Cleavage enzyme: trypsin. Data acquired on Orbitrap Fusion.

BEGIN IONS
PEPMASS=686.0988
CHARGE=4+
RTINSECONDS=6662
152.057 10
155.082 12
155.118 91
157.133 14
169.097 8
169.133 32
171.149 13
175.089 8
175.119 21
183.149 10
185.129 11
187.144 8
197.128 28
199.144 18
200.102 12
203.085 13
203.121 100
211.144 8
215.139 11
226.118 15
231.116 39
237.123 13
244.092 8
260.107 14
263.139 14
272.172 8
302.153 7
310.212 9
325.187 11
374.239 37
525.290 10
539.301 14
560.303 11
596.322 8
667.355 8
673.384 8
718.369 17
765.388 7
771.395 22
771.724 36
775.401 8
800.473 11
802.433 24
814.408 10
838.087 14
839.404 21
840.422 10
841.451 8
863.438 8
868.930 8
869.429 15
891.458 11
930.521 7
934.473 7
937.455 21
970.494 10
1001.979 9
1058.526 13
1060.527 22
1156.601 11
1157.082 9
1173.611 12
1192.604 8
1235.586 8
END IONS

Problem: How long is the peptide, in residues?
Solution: 26 residues.

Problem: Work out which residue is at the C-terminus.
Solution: Lysine [K].

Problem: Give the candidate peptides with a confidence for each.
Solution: VMAGAPVIEHGMVEQDFKELADAGVK [very strong]

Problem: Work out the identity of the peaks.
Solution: 200.102 (int(AGA)), 203.121 (a2+), 226.118 (int(GAP)), 231.116 (b2+), 244.092 (int(DAG)), 260.107 (int(MAG)), 302.153 (b3+), 310.212 (int(PVI)), 325.187 (int(GAPV)), 374.239 (y4+), 539.301 (y10++), 560.303 (y6+), 673.384 (y7+), 771.395 (y21+++), 771.724 (y21+++ isotope), 802.433 (y8+), 840.422 (y15++), 868.930 (y16++), 869.429 (y16++ isotope), 930.521 (y9+), 937.455 (y17++), 1001.979 (y18++), 1058.526 (y19++), 1156.601 (y21++), 1192.604 (y11+)

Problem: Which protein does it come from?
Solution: Amidohydrolase domain protein (SPO0819, Q5LV83, Ruegeria pomeroyi), residues 136 to 161.

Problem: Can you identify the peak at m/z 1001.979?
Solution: The ion at m/z 1001.979 is y18++, corresponding to the last 18 residues (EHGMVEQDFKELADAGVK), charge 2+.

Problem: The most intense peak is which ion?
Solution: m/z 203.121 is due to a2+, that is, the first 2 residues (VM), charge 1+, minus CO.